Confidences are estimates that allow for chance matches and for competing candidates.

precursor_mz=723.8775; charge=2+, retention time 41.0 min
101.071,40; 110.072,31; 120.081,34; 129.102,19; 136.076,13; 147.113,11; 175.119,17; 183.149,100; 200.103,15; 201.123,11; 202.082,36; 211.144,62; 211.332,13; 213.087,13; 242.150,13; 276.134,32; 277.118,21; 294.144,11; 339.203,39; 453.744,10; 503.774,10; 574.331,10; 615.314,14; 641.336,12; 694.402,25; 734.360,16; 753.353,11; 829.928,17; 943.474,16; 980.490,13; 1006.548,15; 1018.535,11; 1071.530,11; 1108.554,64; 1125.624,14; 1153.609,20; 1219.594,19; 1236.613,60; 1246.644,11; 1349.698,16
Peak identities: y2 294.144; y6 753.353; y8 980.490; y10 1108.554; y11 1236.613; y12 1349.698; b2 211.144; b3 339.203; b7 694.402; b10 1006.548; b10^2+ 503.774; b11 1153.609; b12^2+ 641.336; y2-H2O 276.134; y2-NH3 277.118; y11-NH3 1219.594; a2 183.149; a11 1125.624; int. GAA 200.103; int. LQ 242.150; imm Q 101.071; imm F 120.081
Matches: {"PLQGAARPSQFQF": "firm, 99%"}
PTMs: none
Chemical formula: C66H99N19O18
Error: -0.8 ppm
Bond coverage: 8 of 12
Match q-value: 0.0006
Measured neutral mass: 1445.740 Da
Order taken from the database: G4-A5, A6-R7, P8-Q10

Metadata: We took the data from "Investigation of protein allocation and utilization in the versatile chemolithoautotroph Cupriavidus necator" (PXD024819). Taxonomy: Cupriavidus necator H16. The sample: strain: H16 (DSM 428); genome: GCA_000009285.2; material: whole cells; setting: chemostat steady state; medium: minimal medium, ammonium limitation (fructose carbon source); dilution rate: 0.20 per hour. The peptides result from digestion with trypsin. Fragment spectra were generated by HCD and measured on Q Exactive HF.